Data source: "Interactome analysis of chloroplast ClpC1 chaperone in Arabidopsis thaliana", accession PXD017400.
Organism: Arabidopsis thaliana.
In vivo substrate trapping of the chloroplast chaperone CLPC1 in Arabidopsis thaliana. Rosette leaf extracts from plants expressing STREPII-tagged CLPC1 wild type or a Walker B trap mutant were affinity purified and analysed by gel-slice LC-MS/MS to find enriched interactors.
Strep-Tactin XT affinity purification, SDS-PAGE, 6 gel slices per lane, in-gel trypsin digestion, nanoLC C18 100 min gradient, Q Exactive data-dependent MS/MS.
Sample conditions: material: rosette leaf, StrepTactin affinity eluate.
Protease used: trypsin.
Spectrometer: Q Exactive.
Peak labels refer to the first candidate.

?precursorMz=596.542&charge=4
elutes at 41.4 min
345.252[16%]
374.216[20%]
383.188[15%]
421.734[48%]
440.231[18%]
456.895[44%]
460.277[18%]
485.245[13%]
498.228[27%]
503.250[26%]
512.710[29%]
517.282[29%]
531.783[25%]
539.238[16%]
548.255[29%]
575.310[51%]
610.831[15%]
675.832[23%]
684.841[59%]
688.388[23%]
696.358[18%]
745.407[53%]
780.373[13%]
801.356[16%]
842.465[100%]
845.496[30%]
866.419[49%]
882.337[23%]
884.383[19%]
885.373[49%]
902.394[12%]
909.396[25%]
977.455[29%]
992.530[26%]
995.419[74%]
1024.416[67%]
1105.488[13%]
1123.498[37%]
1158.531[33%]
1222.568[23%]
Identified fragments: {"y3+ +VVK": 345.25, "y4+ +D": 460.28, "y5+ +D": 575.31, "y6+ +L": 688.39, "y7+ +G": 745.41, "y8+ +P": 842.47, "y8++": 421.73, "y9++ +E[+23.9581]": 498.23, "y10+ +Y": 1158.53, "y12++ +PI": 684.84, "b4+": 485.25, "b7+ +NSD": 801.36, "b8+ +T": 902.39, "y9-H2O+": 977.46, "y12-H2O++": 675.83, "b8-H2O+": 884.38, "b8-NH3+": 885.37}
Proposed peptides:
  INAWNSDTLPIYEPGLDDVVK and an aluminium ion in place of three protons (+23.958 Da), position not fixed by the fragments (prob. 90%)
Observed mass: 2382.139 Da